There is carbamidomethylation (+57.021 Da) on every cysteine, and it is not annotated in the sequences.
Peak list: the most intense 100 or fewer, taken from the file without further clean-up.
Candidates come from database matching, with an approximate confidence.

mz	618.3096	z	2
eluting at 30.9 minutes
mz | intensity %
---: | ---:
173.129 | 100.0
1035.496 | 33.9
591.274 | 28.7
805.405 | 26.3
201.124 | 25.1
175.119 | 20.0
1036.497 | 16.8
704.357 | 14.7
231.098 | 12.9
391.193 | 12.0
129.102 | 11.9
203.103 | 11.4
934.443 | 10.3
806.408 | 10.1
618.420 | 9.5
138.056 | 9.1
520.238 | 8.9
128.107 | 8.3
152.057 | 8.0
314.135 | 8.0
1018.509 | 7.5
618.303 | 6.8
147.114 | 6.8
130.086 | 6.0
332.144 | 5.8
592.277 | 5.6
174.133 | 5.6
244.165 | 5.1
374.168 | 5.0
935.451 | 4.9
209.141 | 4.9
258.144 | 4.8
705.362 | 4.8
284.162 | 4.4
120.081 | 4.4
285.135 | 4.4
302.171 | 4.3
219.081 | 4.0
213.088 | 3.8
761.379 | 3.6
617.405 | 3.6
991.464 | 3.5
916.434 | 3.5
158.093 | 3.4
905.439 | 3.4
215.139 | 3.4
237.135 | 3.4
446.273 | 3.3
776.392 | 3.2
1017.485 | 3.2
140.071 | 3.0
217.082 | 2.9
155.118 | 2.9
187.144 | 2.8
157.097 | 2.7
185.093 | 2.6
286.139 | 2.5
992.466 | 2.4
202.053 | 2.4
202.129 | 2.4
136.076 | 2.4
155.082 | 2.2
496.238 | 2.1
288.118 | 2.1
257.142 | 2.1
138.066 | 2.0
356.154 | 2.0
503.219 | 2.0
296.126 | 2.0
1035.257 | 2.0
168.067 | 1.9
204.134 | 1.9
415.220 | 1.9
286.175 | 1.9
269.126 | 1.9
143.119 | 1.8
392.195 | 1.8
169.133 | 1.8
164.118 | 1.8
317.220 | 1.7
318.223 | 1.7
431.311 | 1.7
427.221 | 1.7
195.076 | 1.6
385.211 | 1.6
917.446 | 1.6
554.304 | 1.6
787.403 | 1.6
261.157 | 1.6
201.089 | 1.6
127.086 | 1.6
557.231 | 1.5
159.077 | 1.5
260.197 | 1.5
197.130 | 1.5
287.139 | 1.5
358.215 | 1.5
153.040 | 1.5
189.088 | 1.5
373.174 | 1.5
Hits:
  TVTETLAESER, 0.99
Mods: none
Calculated monoisotopic mass: 1234.6041 Da
Bonds covered: 8 of 10
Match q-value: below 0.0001
Peak identities: 158.093 (y1-NH3) | 173.129 (a2) | 174.133 (a2 iso1) | 175.119 (y1) | 187.144 (int. TL-CO) | 189.088 (int. ES-CO) | 197.130 (int. TL-H2O) | 201.089 (int. AE) | 201.124 (b2) | 202.129 (b2 iso1) | 203.103 (int. TE-CO) | 213.088 (int. TE-H2O) | 215.139 (int. TL) | 217.082 (int. ES) | 231.098 (int. TE) | 284.162 (b3-H2O) | 286.175 (int. TLA) | 287.139 (y2-NH3) | 288.118 (int. AES) | 302.171 (b3) | 314.135 (int. TET-H2O) | 332.144 (int. TET) | 374.168 (y3-NH3) | 391.193 (y3) | 392.195 (y3 iso1) | 415.220 (int. ETLA) | 520.238 (y4) | 591.274 (y5) | 592.277 (y5 iso1) | 704.357 (y6) | 705.362 (y6 iso1) | 805.405 (y7) | 806.408 (y7 iso1) | 916.434 (y8-H2O) | 934.443 (y8) | 935.451 (y8 iso1) | 1017.485 (y9-H2O) | 1035.496 (y9) | 1036.497 (y9 iso1)

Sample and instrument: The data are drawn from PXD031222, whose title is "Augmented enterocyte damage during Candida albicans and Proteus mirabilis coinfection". Species listed for the study: Candida albicans and Proteus mirabilis HI4320. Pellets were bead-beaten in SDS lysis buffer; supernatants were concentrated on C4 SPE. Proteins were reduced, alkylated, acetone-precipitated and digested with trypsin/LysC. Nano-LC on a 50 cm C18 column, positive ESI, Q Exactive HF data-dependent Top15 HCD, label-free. Proteins were proteolysed with trypsin. Spectra from Q Exactive HF.